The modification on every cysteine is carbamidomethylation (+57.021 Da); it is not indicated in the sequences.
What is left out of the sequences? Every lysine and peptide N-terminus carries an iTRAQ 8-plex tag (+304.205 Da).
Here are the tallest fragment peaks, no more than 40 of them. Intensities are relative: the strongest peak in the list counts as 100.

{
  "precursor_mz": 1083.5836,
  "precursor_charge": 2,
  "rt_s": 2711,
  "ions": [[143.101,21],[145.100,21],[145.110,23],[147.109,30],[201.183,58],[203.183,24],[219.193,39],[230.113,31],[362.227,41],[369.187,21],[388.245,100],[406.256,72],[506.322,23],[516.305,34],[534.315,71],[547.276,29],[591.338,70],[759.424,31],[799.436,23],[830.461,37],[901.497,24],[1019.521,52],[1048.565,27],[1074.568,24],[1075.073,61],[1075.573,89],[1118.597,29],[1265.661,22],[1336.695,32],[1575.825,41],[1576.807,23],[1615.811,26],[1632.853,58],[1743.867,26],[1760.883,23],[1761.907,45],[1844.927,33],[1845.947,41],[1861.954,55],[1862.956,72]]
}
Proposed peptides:
* TQGPAAAFVGYGGVTVRPN: very strong
PTMs: only the fixed ones
Molecular formula: C90[13C]7H152N27[15N]O28
Monoisotopic mass: 2165.1536 Da
Error: -0.4 ppm
Intensity explained: 59%
Bonds covered: 10 of 18
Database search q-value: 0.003
Order not fixed by the main ion series: P4-A5, G10-Y11, G12-R17, P18-N19
Labelled peaks: 1075.573 prec-NH3²⁺ M+1; 406.256 b1; 534.315 b2; 591.338 b3; 1075.073 prec-NH3²⁺; 1632.853 y17; 1019.521 y10; 1575.825 y16; 830.461 b6; 516.305 b2-H2O; 1336.695 y13; 230.113 y2; 759.424 b5; 1118.597 y11; 1048.565 b8; 1615.811 y17-NH3; 1743.867 y18-NH3; 1074.568 prec-H2O²⁺; 901.497 b7; 1760.883 y18; 506.322 a2; 799.436 y8; 1265.661 y12; 369.187 y3-NH3

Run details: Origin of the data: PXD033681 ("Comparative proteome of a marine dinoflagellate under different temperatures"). In terms of species, the sample is from Prorocentrum donghaiense. The study asks how temperature changes the proteome of the marine dinoflagellate Prorocentrum donghaiense. Cultures were acclimated semi-continuously at 19, 22, 25 and 28 °C, and two biological replicates per temperature were combined in one iTRAQ 8-plex set that was fractionated before LC-MS/MS. Experimental condition: material: cells; medium: K medium in filtered seawater (30 psu); itraq mix: 19, 22, 25 and 28 °C, two biological replicates each. The proteins had been digested by trypsin. Instrument used: Q Exactive. Fragmentation used: HCD.